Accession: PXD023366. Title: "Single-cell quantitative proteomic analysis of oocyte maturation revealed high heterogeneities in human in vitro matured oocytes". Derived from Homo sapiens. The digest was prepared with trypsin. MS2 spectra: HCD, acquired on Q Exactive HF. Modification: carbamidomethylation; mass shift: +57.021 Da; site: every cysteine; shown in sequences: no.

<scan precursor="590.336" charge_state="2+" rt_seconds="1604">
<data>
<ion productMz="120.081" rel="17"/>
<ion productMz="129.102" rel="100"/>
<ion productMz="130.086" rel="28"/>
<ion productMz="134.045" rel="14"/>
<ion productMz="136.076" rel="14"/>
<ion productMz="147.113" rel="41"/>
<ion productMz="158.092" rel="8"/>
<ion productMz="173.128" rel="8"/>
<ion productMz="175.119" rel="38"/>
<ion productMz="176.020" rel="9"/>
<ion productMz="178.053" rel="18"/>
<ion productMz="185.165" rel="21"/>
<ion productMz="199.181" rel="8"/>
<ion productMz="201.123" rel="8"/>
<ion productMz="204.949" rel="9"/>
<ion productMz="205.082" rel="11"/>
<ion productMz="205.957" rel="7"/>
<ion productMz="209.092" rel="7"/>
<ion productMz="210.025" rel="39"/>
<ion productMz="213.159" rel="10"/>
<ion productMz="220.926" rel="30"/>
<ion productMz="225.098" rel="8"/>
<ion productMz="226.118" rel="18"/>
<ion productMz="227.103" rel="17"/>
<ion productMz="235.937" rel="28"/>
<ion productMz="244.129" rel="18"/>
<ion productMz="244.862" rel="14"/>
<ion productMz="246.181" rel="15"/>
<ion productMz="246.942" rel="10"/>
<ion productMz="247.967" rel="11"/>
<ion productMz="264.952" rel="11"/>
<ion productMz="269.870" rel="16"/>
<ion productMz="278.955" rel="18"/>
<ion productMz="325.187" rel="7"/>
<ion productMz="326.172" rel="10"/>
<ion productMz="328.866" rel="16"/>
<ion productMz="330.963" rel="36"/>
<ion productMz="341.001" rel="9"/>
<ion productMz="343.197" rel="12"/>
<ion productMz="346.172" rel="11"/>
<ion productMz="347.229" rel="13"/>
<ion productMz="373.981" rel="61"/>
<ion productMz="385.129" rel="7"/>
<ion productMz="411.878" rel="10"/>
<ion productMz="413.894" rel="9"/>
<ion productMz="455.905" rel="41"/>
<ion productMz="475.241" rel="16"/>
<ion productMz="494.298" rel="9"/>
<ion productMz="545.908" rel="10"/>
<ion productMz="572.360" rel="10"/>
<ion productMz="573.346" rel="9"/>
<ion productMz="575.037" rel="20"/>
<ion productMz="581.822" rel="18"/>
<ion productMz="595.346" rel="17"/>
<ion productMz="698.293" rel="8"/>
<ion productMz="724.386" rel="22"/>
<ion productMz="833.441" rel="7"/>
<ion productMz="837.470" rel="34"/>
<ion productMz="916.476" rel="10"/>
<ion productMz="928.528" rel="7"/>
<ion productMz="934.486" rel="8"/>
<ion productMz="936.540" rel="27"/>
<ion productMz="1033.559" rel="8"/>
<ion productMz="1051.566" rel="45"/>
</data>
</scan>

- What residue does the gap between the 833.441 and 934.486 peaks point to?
  Spacing 101.045 -> threonine (T), residue mass 101.048.

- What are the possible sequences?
  KDVLETFTVK (99%)

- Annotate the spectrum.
  147.113 y1, 246.181 y2, 347.229 y3, 494.298 y4, 595.346 y5, 724.386 y6, 837.470 y7, 936.540 y8, 1051.566 y9, 244.129 b2, 343.197 b3, 833.441 b7, 934.486 b8, 1033.559 b9, 129.102 y1-H2O, 130.086 y1-NH3, 226.118 b2-H2O, 227.103 b2-NH3, 325.187 b3-H2O, 326.172 b3-NH3, 916.476 b8-H2O, 581.822 precursor-NH3²⁺, 120.081 immonium F

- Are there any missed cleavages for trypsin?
  1 (after K1).

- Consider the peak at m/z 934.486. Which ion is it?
  You are looking at b8 at m/z 934.486, which corresponds to the first 8 residues (KDVLETFT), charge 1+.